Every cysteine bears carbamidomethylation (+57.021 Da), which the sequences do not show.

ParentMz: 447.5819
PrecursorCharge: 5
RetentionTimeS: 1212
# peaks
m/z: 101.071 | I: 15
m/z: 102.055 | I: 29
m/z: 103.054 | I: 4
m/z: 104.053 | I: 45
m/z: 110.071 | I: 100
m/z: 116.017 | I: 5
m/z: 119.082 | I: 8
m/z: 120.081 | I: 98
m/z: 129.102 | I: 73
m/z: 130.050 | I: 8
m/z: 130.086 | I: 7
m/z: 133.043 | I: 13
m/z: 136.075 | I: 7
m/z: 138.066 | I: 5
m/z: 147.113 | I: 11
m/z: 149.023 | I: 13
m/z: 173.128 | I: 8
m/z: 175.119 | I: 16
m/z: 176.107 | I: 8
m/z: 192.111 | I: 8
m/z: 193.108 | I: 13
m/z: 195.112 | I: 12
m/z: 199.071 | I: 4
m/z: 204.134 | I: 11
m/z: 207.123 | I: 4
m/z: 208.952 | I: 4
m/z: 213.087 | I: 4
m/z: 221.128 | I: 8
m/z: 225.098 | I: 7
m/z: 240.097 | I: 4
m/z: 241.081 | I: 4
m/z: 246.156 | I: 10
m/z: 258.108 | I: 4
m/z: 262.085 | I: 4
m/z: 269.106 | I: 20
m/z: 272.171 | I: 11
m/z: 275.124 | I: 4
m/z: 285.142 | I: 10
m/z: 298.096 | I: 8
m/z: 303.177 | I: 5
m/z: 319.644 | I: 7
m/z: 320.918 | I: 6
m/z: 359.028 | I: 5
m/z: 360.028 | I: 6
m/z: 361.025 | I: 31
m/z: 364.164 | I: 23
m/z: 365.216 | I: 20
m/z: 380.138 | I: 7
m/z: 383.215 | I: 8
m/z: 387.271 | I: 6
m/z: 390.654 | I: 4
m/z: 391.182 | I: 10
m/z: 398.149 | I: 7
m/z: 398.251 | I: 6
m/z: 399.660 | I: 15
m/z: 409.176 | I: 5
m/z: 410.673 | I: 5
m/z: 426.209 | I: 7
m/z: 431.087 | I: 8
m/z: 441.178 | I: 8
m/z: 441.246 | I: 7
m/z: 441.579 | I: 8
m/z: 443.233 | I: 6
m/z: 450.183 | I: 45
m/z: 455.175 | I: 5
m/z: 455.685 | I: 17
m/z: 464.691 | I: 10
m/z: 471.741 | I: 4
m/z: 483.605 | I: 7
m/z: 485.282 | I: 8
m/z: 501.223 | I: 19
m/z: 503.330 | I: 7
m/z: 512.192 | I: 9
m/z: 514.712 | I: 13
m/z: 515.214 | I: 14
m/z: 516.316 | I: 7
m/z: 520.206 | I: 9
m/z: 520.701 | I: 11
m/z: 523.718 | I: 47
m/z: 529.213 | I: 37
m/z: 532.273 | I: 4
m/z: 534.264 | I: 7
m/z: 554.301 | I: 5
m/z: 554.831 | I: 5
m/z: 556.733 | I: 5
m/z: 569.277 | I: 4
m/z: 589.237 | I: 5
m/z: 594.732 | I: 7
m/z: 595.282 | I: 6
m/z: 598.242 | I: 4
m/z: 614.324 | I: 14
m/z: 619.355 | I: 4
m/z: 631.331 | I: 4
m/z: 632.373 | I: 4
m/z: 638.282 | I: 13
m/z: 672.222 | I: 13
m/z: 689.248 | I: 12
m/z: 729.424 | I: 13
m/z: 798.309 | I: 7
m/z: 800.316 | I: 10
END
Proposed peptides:
#1 HMENCKQEMFTCHHCGK, probability 99%
Modified residues: only the fixed ones; Monoisotopic mass: 2232.8744 Da; Bond coverage: 15 of 16; Source protein: Zinc finger protein 512 (ZNF512, Q96ME7); Position in protein: 188-204; Taxon: Homo sapiens; Observed mass: 2232.873 Da
Peak identities:
101.071  imm. Q
102.055  imm. E
104.053  imm. M
110.071  imm. H
120.081  imm. F
129.102  y1-H2O
130.086  y1-NH3
133.043  imm. C(cam)
147.113  y1
204.134  y2
240.097  internal-QE-H2O
258.108  internal-QE
262.085  internal-TC
269.106  b2
275.124  internal-HH
298.096  internal-CH
319.644  y5^2+
364.164  y3
380.138  b3-H2O
398.149  b3
399.660  y6^2+
441.178  y7-H2O^2+
450.183  y7^2+
455.685  b7-H2O^2+
464.691  b7^2+
501.223  y4
512.192  b4
514.712  y8-H2O^2+
515.214  y8-H2O^2+ isotope
520.206  b8-H2O^2+
520.701  b8-NH3^2+
523.718  y8^2+
529.213  b8^2+
589.237  y9^2+
594.732  b9^2+
638.282  y5
672.222  b5
798.309  y6
800.316  b6

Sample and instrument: The sample derives from Homo sapiens. Digestion protease: trypsin. The method of fragmentation was HCD.